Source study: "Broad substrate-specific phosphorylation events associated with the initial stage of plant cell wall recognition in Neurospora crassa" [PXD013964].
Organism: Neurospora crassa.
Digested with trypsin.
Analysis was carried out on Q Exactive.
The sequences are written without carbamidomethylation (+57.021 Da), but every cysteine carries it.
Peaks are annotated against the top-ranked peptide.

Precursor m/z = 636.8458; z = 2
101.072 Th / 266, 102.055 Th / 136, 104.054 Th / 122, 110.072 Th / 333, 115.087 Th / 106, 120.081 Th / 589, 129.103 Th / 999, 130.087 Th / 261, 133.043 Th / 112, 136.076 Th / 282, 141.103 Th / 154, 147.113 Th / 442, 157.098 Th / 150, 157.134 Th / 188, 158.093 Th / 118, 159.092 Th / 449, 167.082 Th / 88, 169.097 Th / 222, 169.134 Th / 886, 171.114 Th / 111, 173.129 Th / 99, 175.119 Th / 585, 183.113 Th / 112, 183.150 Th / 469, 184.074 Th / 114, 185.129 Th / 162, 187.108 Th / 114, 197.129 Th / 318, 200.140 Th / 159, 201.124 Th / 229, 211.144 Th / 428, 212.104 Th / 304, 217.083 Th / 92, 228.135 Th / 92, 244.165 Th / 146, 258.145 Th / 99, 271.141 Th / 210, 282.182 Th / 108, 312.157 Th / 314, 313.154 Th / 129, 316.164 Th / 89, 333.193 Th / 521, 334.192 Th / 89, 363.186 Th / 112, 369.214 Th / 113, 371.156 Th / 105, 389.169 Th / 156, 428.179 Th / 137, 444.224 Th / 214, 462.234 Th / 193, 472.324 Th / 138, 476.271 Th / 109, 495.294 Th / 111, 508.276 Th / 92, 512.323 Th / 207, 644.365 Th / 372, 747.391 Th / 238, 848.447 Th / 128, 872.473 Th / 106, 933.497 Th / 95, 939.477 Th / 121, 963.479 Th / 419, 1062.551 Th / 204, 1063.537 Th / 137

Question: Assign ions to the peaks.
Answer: y1-H2O+ 129.103, y2+ 333.193, a2+ 183.150, immonium W 159.092, y1+ 147.113, b2+ 211.144, y8+ 963.479, PVD internal 312.157, y1-NH3+ 130.087, y3-H2O+ 444.224, y9+ 1062.551, y3+ 462.234, DTTA internal 389.169, immonium E 102.055, y7+ 848.447, b5-H2O+ 508.276, y2-NH3+ 316.164

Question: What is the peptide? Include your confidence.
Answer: LPVDTTAIEWK
Match confidence: 99%

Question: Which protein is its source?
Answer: SWI-SNF complex subunit (NCU03572, Q7RWI8), residues 284 to 294.

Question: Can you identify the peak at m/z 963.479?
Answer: Ion y8+ is the peak at m/z 963.479: the last 8 residues (DTTAIEWK), charge 1+.